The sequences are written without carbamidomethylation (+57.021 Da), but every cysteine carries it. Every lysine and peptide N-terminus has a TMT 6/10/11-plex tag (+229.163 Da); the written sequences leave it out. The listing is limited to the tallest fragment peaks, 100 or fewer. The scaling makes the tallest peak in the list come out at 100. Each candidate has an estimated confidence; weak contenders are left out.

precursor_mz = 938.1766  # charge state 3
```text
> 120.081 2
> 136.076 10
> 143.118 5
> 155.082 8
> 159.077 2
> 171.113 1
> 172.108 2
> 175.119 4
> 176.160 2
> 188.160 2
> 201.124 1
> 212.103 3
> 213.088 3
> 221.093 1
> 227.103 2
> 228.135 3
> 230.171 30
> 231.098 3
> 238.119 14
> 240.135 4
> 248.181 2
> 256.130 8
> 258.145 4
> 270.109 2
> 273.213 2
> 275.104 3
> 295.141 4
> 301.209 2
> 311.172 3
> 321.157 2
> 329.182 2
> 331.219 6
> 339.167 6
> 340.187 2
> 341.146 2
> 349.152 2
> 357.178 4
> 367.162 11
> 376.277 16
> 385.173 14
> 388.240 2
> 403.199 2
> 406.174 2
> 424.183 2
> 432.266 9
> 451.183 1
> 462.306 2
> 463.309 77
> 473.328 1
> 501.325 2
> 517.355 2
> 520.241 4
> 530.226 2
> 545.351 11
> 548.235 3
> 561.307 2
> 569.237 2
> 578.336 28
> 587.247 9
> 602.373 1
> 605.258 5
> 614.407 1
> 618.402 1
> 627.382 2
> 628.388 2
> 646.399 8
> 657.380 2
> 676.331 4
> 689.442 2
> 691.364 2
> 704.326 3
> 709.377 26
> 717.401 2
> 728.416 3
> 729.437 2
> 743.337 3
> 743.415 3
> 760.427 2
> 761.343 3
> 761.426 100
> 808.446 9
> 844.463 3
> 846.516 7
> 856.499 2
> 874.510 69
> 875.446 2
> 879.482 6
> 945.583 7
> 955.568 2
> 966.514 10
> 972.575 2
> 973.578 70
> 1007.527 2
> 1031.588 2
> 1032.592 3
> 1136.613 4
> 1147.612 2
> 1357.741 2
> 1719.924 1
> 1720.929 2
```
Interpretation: TTLTDLVPGTEYGVGISAVMN[Deamidated]SK
ID confidence: firm, 99%
Mods: deamidation on N21
Matched intensity: 81%
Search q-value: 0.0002
Taxon: Mus musculus
Neutral mass: 2811.508 Da
Residues whose order the peaks leave open: P8-E11, Y12-V14, G15-I16
Peak labels: 136.08 immonium Y, 143.12 int. GI-CO, 155.08 int. PG, 159.08 int. GT, 171.11 int. GI, 201.12 int. IS, 213.09 int. TE-H2O, 221.09 int. YG, 230.17 tag ion, 231.10 int. TE, 238.12 int. PGT-H2O, 240.14 int. GIS-H2O, 256.13 int. PGT, 258.15 int. GIS, 329.18 int. GISA, 331.22 b1, 376.28 y1, 385.17 int. PGTE, 432.27 b2, 451.18 int. GTEY, 463.31 y2, 517.36 a3, 545.35 b3, 548.24 int. PGTEY, 561.31 y3-NH3, 578.34 y3, 605.26 int. PGTEYG, 618.40 a4, 628.39 b4-H2O, 646.40 b4, 691.36 y4-H2O, 709.38 y4, 743.42 b5-H2O, 761.43 b5, 808.45 y5, 846.52 a6, 856.50 b6-H2O, 874.51 b6, 879.48 y6, 945.58 a7, 955.57 b7-H2O, 966.51 y7, 973.58 b7, 1136.61 y9, 1357.74 b11

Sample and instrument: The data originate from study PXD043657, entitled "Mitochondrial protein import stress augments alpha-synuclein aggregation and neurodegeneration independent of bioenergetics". Sampled organism(s): Mus musculus. Mouse model of Parkinson disease expressing A53T alpha-synuclein was compared with the same model carrying a mild mitochondrial protein import clogger (Ant1 mutant). Detergent-insoluble fractions of spinal cord were analysed by TMT proteomics to find co-aggregating mitochondrial proteins. Proteins were cut into peptides with trypsin. Run on Orbitrap Fusion Lumos.